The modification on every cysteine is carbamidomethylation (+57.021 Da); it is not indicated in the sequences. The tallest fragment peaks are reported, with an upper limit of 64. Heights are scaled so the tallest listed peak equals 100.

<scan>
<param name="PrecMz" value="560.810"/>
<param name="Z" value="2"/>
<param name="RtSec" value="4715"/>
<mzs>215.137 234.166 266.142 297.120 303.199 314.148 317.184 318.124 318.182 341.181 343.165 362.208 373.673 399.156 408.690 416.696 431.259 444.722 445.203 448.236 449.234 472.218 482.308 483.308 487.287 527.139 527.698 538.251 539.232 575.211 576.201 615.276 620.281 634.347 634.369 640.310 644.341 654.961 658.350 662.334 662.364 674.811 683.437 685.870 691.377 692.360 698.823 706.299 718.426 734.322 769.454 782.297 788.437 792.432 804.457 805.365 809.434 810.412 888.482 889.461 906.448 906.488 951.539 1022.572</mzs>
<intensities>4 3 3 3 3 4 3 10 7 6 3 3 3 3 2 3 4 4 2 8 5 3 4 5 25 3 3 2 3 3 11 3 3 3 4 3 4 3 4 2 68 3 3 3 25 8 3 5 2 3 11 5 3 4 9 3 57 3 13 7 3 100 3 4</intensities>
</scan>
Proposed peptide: TIPFTILCR
P(correct): 0.98
PTMs: only the fixed ones | Explained intensity: 52% | Source protein: ERAD-associated E3 ubiquitin-protein ligase doa10 (doa10, O60103) | Residues: 71-79 | Neutral mass: 1119.605 Da
Assignments: 215.14 = b2, 318.12 = y2-NH3, 362.21 = int. FTI, 448.24 = y3, 662.36 = y5, 809.43 = y6, 888.48 = y7-H2O, 889.46 = y7-NH3, 906.49 = y7

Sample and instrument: The sample is from Schizosaccharomyces pombe 927. The sample: material: mitochondria; extract: anti-cMyc immunoprecipitate. Proteins were proteolysed with trypsin. Recorded on timsTOF Pro.